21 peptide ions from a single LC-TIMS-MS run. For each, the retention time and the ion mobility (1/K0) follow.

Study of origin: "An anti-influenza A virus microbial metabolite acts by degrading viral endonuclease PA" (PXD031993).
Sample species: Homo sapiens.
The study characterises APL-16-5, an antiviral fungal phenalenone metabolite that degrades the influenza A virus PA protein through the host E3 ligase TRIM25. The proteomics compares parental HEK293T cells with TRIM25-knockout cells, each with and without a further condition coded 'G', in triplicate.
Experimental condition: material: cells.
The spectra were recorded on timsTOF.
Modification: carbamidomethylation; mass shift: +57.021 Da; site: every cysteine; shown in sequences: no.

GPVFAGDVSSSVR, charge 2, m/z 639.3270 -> 1/K0 0.937, RT 33.4 min
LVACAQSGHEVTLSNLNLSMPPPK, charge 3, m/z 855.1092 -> 1/K0 1.113, RT 54.7 min
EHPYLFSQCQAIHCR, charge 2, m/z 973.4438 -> 1/K0 1.193, RT 28.0 min
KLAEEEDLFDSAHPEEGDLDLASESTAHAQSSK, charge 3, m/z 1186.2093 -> 1/K0 1.184, RT 46.1 min
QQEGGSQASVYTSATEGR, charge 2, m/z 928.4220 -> 1/K0 1.114, RT 17.4 min
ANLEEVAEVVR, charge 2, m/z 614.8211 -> 1/K0 0.933, RT 46.9 min
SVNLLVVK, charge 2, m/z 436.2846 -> 1/K0 0.802, RT 43.1 min
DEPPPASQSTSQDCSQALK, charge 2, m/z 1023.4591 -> 1/K0 1.167, RT 15.8 min
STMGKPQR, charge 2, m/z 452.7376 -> 1/K0 0.794, RT 4.4 min
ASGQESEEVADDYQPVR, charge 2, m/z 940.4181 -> 1/K0 1.118, RT 24.7 min
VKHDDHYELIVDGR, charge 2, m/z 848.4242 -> 1/K0 1.084, RT 19.7 min
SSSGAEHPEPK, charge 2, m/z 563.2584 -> 1/K0 0.872, RT 5.9 min
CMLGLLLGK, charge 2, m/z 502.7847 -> 1/K0 0.875, RT 68.8 min
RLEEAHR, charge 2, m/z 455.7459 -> 1/K0 0.808, RT 0.8 min
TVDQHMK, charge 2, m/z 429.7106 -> 1/K0 0.802, RT 5.3 min
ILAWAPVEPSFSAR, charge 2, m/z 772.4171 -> 1/K0 1.048, RT 67.8 min
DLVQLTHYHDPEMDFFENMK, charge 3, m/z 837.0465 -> 1/K0 1.015, RT 71.9 min
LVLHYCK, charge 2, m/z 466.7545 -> 1/K0 0.854, RT 16.8 min
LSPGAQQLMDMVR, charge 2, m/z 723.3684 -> 1/K0 1.014, RT 60.1 min
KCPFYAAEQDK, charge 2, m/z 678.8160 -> 1/K0 0.982, RT 14.8 min
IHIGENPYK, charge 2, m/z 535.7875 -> 1/K0 0.857, RT 18.0 min